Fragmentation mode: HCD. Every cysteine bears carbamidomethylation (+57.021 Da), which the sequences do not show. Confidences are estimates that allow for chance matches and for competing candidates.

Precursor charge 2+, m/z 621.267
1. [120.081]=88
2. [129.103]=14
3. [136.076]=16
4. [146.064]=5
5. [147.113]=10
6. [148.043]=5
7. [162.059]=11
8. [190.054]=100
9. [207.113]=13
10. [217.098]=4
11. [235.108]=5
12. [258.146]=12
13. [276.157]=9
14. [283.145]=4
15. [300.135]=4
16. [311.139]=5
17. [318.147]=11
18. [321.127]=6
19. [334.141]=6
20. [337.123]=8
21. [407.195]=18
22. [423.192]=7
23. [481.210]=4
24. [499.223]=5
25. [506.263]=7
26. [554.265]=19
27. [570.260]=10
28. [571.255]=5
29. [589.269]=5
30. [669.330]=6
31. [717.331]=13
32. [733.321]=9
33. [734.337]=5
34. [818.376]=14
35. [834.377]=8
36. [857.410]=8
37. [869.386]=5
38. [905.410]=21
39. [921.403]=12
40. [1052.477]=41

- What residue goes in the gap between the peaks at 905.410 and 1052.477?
  The gap equals 147.067 and corresponds to phenylalanine (F), which has a residue mass of 147.068.

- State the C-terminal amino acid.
  K (lysine).

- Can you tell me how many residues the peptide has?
  It has 9 residues.

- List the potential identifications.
  (ac)-M(ox)FSTYFMEK, probability 0.99

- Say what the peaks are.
    120.081 immonium F
  129.103 y1-H2O
  136.076 immonium Y
  147.113 y1
  162.059 a1
  190.054 b1
  207.113 internal-FS-CO
  217.098 internal-FS-H2O
  235.108 internal-FS
  258.146 y2-H2O
  276.157 y2
  283.145 internal-YF-CO
  311.139 internal-YF
  337.123 b2
  407.195 y3
  499.223 internal-FSTY
  554.265 y4
  589.269 prec-CH4SO 2+
  717.331 y5
  818.376 y6
  905.410 y7
  1052.477 y8

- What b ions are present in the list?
  b1 and b2.

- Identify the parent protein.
  Uncharacterized protein KIAA0930 (KIAA0930, Q6ICG6), residues 35 to 43.